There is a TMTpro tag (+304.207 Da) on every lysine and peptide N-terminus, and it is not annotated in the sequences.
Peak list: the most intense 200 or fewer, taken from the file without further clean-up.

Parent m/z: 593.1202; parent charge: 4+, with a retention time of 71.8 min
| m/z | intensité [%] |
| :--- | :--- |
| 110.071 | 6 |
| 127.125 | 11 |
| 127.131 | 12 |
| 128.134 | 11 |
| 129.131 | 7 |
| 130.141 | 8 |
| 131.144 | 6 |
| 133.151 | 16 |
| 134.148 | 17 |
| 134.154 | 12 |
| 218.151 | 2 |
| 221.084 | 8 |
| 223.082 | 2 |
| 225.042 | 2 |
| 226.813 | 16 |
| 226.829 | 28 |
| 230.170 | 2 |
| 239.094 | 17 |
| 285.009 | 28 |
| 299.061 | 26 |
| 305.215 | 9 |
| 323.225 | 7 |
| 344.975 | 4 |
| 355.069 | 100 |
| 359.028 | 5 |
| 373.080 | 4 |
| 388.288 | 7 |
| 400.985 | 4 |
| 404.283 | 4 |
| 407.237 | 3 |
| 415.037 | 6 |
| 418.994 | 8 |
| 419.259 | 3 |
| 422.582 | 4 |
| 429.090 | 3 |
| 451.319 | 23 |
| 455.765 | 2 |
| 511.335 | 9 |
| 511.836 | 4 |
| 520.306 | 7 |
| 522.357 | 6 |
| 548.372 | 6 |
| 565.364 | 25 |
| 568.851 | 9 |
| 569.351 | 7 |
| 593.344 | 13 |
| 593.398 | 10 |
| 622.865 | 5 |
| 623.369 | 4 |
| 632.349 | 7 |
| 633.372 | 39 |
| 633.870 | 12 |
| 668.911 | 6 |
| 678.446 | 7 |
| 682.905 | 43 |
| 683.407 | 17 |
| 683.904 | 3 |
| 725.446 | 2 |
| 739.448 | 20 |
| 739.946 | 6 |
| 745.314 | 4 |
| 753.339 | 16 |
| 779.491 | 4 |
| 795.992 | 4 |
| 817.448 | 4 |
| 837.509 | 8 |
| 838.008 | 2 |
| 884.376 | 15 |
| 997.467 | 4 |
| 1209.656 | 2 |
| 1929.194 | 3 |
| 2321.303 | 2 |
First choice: VQGKDEVILTLNK - 0.99
Mods: only the fixed ones
Calculated monoisotopic mass: 2368.4511 Da
Precursor mass error: +0.2 ppm
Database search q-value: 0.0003
Measured neutral mass: 2368.452 Da
Identified fragments: 682.905 [b7++], 633.372 [b6++], 565.364 [y2], 451.319 [y1], 739.448 [b8++], 683.407 [b7++ 13C], 134.148 [reporter], 133.151 [reporter], 134.154 [reporter], 127.131 [reporter], 633.870 [b6++ 13C], 128.134 [reporter], 127.125 [reporter], 511.335 [b4++], 305.215 [cleaved tag], 568.851 [b5++], 130.141 [reporter], 837.509 [b10-H2O++], 678.446 [y3], 129.131 [reporter], 569.351 [b5++ 13C], 131.144 [reporter], 739.946 [b8++ 13C], 779.491 [y4], 511.836 [b4++ 13C], 404.283 [b1], 795.992 [b9++], 683.904 [b7++ 13C2], 838.008 [b10-H2O++ 13C]

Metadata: Protein cleavage by trypsin. Instrument: Orbitrap Fusion Lumos.